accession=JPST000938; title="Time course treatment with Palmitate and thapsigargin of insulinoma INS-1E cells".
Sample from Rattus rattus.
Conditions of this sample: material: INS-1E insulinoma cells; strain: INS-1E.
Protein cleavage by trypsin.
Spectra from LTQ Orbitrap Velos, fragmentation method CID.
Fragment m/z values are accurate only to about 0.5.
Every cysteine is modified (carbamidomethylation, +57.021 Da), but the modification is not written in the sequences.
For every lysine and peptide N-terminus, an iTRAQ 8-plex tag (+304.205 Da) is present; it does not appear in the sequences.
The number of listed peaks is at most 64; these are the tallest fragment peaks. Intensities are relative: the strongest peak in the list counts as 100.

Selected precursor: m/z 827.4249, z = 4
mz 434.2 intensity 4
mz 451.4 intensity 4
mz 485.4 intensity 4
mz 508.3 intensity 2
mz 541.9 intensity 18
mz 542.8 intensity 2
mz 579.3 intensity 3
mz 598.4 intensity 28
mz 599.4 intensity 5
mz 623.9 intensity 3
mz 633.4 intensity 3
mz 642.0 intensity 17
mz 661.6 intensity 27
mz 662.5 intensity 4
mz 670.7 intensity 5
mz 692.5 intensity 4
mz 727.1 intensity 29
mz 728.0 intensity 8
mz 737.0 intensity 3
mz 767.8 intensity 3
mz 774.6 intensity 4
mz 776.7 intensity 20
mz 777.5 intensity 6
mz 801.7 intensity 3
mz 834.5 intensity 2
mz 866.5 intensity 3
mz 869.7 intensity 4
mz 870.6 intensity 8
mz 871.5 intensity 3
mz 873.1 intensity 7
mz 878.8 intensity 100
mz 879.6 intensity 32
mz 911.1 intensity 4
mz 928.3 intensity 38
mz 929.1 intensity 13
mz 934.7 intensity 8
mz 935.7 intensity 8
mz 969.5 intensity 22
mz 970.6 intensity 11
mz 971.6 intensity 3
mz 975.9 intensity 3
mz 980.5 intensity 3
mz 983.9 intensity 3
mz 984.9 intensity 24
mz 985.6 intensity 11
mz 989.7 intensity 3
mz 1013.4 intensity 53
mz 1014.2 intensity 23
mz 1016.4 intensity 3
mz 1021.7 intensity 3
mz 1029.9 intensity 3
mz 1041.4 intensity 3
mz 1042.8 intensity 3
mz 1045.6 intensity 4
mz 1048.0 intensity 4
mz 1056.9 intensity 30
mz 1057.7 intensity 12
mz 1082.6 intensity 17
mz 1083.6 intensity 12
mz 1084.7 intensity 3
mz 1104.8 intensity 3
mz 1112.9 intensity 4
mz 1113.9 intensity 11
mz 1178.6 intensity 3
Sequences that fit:
- ESSFDVILSGIVPGSTSLHSPEALADM(+15.99)AR - 0.99
Modified residues: oxidation on M27 | Calculated mass: 3305.6756 Da | Mass error: -1.6 ppm | Explained intensity: 58% | Bonds covered: 12 of 28 | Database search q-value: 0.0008 | From protein: Anamorsin (Ciapin1, Q5XID1) | Protein positions: 57-85 | Observed mass: 3305.670 Da
Labelled peaks:
y17++: 878.8
y20++: 1013.4
y18++: 928.3
y21++: 1056.9
b11++: 727.1
y19++: 984.9
b6+: 969.5
b12++: 776.7
b7++: 541.9
b7+: 1082.6
b9++: 642.0
b7+ iso1: 1083.6
b6+ iso1: 970.6
b5+: 870.6
y6+: 692.5
b1+: 434.2
y5+: 579.3
b5+ iso1: 871.5
y4+: 508.3